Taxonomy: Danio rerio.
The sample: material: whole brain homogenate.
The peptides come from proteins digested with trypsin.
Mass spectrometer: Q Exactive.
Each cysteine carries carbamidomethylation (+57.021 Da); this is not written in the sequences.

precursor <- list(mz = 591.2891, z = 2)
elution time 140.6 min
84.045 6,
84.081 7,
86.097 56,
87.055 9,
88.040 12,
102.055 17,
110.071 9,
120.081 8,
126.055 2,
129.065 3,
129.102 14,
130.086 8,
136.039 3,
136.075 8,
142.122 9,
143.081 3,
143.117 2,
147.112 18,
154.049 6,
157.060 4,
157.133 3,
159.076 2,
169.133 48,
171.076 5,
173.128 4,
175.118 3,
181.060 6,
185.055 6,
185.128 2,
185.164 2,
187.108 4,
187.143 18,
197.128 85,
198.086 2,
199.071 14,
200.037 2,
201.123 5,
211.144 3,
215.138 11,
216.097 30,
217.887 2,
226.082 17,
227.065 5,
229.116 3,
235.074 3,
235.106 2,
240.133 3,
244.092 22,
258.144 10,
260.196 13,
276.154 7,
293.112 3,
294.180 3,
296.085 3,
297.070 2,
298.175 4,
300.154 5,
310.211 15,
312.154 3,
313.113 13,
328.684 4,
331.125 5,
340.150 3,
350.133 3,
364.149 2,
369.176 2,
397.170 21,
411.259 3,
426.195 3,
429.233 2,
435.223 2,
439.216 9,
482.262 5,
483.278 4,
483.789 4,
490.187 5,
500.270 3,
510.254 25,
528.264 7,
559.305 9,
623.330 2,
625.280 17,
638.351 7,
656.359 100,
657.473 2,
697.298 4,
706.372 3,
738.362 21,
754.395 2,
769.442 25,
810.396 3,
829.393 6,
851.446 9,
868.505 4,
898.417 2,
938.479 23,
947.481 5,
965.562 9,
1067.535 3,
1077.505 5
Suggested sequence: NESLLDAYEK
Assignment confidence: almost certain, 99%
Alternatives: none
Matched intensity: 39% | Source protein: Collapsin response mediator protein 5.1 (dpysl5a, Q52PJ7) | Species: Danio rerio
Interpreted peaks: Imm-L/I (86.10), a2 (216.10), y4 (510.25), y8 (938.48), b2 (244.09), y6 (738.36), y1 (147.11), b2-H2O (226.08), y5 (625.28), Imm-E (102.06), y1-H2O (129.10), b3-H2O (313.11), Imm-D (88.04), y2-H2O (258.14), a1 (87.06), y7 (851.45), y3 (439.22), y1-NH3 (130.09), Imm-Y (136.08), Imm-K-NH3 (84.08), y2 (276.15), Imm-E-H2O (84.05), b2-NH3 (227.07), b3 (331.13), int LDA (300.15), int DAY (350.13), b4-H2O (426.20), int SLLD (429.23), int AYE (364.15)
Apparently also in the isolation window: ITPVLPPSDIK (2+, m/z 590.35): b2 (215.14), y2 (260.20), b4 (411.26), y5 (559.31), y6 (656.36), y7 (769.44), y8 (868.51), y9 (965.56)